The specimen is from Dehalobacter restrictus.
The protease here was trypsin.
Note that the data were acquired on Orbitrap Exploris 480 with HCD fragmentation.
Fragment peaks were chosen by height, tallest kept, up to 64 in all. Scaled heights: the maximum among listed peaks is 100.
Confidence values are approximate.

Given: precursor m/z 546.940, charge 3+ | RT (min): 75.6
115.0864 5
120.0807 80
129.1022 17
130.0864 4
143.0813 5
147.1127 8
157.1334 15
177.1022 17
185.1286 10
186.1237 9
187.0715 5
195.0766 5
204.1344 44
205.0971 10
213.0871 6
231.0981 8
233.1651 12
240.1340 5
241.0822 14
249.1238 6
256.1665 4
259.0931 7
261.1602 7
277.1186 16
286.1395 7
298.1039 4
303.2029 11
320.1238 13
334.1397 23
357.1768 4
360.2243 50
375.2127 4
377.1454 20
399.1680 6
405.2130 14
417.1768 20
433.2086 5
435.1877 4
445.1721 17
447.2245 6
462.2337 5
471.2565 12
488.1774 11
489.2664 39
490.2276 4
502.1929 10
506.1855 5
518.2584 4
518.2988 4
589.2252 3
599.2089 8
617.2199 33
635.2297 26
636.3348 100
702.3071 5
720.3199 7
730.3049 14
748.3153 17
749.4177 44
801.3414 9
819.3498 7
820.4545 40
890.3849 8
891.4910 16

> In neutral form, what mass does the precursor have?
Take the m/z, subtract 1.00728, multiply what remains by 3, and you get 1637.798 Da.

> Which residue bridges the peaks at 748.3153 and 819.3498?
Here the gap is 71.0345, a match for alanine (A) with its residue mass of 71.0371.

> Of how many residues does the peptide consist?
Number of residues: 16.

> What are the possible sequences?
EEGFGDIAALFEGVGK (confidence 0.99)

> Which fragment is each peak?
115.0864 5 internal-AA-CO
120.0807 80 Imm-F
129.1022 17 y1-H2O
130.0864 4 y1-NH3
143.0813 5 internal-AA
147.1127 8 y1
157.1334 15 internal-IA-CO
177.1022 17 internal-GF-CO
185.1286 10 internal-IA
186.1237 9 y2-H2O
187.0715 5 internal-EG
195.0766 5 n/a
204.1344 44 y2
205.0971 10 internal-GF
213.0871 6 n/a
231.0981 8 a2
233.1651 12 internal-LF-CO
240.1340 5 n/a
241.0822 14 b2-H2O
249.1238 6 internal-FE-CO
256.1665 4 internal-IAA
259.0931 7 b2
261.1602 7 internal-LF
277.1186 16 internal-FE
286.1395 7 internal-GDI
298.1039 4 b3-H2O
303.2029 11 y3
320.1238 13 internal-FGD
334.1397 23 internal-EGF
357.1768 4 internal-GDIA
360.2243 50 y4
375.2127 4 y7++
377.1454 20 internal-GFGD
399.1680 6 n/a
405.2130 14 n/a
417.1768 20 n/a
433.2086 5 internal-FGDI
435.1877 4 n/a
445.1721 17 b4-H2O
447.2245 6 internal-LFEG
462.2337 5 n/a
471.2565 12 y5-H2O
488.1774 11 n/a
489.2664 39 y5
490.2276 4 n/a
502.1929 10 b5-H2O
506.1855 5 n/a
518.2584 4 n/a
518.2988 4 n/a
589.2252 3 n/a
599.2089 8 n/a
617.2199 33 b6-H2O
635.2297 26 b6
636.3348 100 y6
702.3071 5 n/a
720.3199 7 a7
730.3049 14 b7-H2O
748.3153 17 b7
749.4177 44 y7
801.3414 9 b8-H2O
819.3498 7 b8
820.4545 40 y8
890.3849 8 b9
891.4910 16 y9

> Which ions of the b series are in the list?
b2, b6, b7, b8 and b9.